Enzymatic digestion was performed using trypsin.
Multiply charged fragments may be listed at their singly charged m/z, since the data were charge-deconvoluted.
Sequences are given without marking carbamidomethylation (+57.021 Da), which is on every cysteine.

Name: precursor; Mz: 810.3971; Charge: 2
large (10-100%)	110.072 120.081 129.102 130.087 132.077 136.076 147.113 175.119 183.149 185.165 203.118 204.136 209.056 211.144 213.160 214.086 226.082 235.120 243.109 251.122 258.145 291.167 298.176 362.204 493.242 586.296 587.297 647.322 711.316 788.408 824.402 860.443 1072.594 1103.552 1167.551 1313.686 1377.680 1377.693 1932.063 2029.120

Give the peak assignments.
{"y1 +K": 147.11, "y2 +G": 204.14, "y3 +S": 291.17, "y4 +A": 362.20, "y5 +M": 493.24, "y7 +AM(ox)": 711.32, "y8 +I": 824.40, "y11 +SQQ": 1167.55, "y13 +PL": 1377.69, "b2 +NQ": 243.11, "y1-18": 129.10, "y1-17": 130.09, "y7-64": 647.32, "y11-64": 1103.55, "y13-64": 1313.69, "b2-17": 226.08, "internal PLS": 298.18}

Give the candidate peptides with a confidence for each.
NQPLSQQIAM(ox)MASGK (highly likely)